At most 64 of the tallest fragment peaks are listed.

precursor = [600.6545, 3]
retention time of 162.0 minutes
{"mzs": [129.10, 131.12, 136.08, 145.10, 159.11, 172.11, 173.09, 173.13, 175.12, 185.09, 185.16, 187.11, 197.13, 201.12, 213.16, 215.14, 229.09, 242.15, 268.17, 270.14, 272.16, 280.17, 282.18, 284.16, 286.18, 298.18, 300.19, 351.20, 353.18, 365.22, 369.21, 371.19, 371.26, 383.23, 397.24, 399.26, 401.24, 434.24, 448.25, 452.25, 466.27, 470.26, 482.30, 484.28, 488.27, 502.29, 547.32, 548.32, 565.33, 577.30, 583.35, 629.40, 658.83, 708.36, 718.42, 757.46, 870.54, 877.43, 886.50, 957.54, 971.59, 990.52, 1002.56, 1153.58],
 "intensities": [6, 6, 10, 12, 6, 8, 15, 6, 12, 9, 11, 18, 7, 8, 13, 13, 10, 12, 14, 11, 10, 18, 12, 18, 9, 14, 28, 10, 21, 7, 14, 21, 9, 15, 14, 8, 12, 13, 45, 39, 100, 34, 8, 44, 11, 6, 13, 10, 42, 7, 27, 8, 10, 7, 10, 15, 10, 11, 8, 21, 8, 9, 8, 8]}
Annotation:
* 175.12 = y1+
* 877.43 = y8+
* 990.52 = y9+
* 577.30 = y10++
* 658.83 = y11++
* 708.36 = y12++
* 173.09 = b2+
* 272.16 = b3+
* 1153.58 = b10+
* 145.10 = a2+
* 136.08 = imm Y
Hits:
- TAVIVYYLDDSAVSKR 90%
Modified residues: none | Elemental formula: C81H130N20O26 | Calculated monoisotopic mass: 1798.9465 Da | Error: -2.7 ppm | Intensity explained: 11% | Bond coverage: 9 of 15 | Precursor neutral mass: 1798.942 Da

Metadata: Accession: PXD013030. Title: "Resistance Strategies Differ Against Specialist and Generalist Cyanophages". Sample details: organism: Synechococcus; treatment: cyanophage infection. For digestion, trypsin was used. Spectra were recorded on Q Exactive using HCD fragmentation.